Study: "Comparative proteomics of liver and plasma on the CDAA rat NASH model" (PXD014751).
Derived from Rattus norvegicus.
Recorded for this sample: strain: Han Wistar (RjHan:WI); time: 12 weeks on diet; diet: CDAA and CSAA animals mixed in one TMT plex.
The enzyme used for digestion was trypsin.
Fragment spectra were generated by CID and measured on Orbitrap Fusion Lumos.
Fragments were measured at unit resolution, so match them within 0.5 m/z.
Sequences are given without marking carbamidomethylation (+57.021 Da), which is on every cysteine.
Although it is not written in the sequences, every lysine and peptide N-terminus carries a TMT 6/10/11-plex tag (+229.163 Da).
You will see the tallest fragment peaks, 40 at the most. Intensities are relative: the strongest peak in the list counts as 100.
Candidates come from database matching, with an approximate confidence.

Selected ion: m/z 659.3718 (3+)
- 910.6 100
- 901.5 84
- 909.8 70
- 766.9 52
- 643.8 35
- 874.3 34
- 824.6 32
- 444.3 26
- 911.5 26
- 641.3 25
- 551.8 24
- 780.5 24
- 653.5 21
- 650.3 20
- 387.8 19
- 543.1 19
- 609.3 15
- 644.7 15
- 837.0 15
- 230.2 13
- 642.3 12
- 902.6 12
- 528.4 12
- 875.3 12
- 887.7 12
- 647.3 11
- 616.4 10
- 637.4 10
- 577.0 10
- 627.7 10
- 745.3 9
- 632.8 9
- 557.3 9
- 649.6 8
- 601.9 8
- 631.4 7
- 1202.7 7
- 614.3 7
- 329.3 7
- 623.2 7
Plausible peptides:
1. VDLTSEQAEKLER (confidence 0.99)
Molecular formula: C79[13C]8H148N20[15N]2O29; Explained intensity: 47%; Backbone bonds with an ion: 9 of 12; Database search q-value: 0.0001
Marked peaks: b1 (329.3); y4 2+ (387.8); b2 (444.3); b8-H2O 2+ (528.4); y7 2+ (551.8); b3 (557.3); b9 2+ (601.9); y8 2+ (616.4); precursor-H2O 3+ (653.5); b5 (745.3); y11 2+ (766.9); b10 2+ (780.5); y12 2+ (824.6); b11 2+ (837.0); b6 (874.3); b6 M+1 (875.3); b12 2+ (901.5); b9 (1202.7)